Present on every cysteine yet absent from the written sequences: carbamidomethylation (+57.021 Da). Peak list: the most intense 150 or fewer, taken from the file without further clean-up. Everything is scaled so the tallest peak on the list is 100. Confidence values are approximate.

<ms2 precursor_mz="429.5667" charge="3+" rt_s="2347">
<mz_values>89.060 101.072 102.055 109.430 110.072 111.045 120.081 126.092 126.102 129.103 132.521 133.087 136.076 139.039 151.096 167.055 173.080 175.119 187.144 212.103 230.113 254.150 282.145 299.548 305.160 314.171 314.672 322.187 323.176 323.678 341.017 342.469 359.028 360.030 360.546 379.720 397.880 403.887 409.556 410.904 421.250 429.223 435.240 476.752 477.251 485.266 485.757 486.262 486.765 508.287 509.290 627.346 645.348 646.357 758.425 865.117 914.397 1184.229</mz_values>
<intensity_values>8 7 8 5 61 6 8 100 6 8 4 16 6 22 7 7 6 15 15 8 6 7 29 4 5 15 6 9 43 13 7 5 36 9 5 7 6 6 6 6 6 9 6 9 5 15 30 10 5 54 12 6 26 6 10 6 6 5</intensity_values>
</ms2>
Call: EK[Acetyl]QTIHSVFR (prob. 0.99)
Chemical formula: C57H91N17O17; Cleavages seen: 6 of 9; Species: Mus musculus; Neutral mass: 1285.678 Da; Order not fixed by the main ion series: E1-T4
Marked peaks: y1 at 175.12; y2 at 322.19; y3 at 421.25; y4 at 508.29; y5 at 645.35; y5²⁺ at 323.18; y6 at 758.43; y6²⁺ at 379.72; y2-NH3 at 305.16; y5-H2O²⁺ at 314.17; y8-H2O²⁺ at 485.27; y8-NH3²⁺ at 485.76; b2-H2O at 282.15; a1 at 102.06; internal QT-H2O at 212.10; internal QT at 230.11; Imm-Q at 101.07; Imm-H at 110.07; Imm-F at 120.08; Imm-K(ac)-NH3 at 126.09; y5-H2O²⁺ isotope at 314.67; y5²⁺ isotope at 323.68; y8-NH3²⁺ isotope at 486.26; y8-NH3²⁺ 2nd isotope at 486.77; y4 isotope at 509.29; y5 isotope at 646.36

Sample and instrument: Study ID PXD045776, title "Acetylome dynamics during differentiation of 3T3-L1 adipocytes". This sample is of Mus musculus origin. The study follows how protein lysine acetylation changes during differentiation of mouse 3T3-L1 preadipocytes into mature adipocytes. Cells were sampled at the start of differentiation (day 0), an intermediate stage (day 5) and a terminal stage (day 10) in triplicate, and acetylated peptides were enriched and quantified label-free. Sample conditions: strain: 3T3-L1; material: differentiating adipocyte cells; extract: acetyl-lysine peptide immunoaffinity enrichment. Protein cleavage by trypsin. Analysis was carried out on Q Exactive HF.